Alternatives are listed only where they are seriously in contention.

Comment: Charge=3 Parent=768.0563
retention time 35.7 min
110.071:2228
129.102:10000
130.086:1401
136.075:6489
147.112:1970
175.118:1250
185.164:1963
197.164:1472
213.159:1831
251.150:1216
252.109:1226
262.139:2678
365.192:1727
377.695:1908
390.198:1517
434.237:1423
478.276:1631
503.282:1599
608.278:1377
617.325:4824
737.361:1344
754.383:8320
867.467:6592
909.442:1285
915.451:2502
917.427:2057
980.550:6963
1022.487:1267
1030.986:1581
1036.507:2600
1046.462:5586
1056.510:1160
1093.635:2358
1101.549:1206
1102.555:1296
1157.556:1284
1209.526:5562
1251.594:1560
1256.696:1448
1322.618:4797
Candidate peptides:
* KIESENTDEYIILHNIQDK (99%)
Modified residues: none
Monoisotopic mass: 2301.1489 Da
Error: -0.8 ppm
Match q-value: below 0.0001
Taxon: Prevotella intermedia
Precursor neutral mass: 2301.147 Da
Ion assignments: 147.112 is y1 +K | 262.139 is y2 +D | 390.198 is y3 +Q | 503.282 is y4 +I | 617.325 is y5 +N | 754.383 is y6 +H | 377.695 is y6^2 | 867.467 is y7 +L | 434.237 is y7^2 | 980.550 is y8 +I | 1093.635 is y9 +I | 1256.696 is y10 +Y | 1030.986 is y17^2 | 917.427 is b8 | 1046.462 is b9 +E | 1209.526 is b10 +Y | 1322.618 is b11 +I | 129.102 is y1-H2O | 130.086 is y1-NH3 | 737.361 is y6-NH3 | 251.150 is int(LH) | 252.109 is int(HN) | 365.192 is int(LHN) | 478.276 is int(ILHN) | 110.071 is immonium H | 136.075 is immonium Y

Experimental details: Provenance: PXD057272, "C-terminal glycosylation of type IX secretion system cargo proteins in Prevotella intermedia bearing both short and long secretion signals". Sample species: Prevotella intermedia ATCC 25611 = DSM 20706. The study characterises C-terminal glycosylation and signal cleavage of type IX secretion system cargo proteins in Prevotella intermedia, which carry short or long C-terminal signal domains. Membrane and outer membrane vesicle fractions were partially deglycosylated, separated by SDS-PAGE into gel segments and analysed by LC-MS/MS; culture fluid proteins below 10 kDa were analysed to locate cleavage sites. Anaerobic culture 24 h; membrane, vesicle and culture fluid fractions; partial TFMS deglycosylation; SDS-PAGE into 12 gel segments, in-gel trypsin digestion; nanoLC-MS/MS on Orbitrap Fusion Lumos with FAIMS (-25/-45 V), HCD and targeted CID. Conditions of this sample: strain: ATCC 25611; medium: brain-heart infusion and tryptic soy broth with hemin, vitamin K and cysteine; time: 24 h growth. Digested with trypsin. Note that the instrument was Orbitrap Fusion Lumos.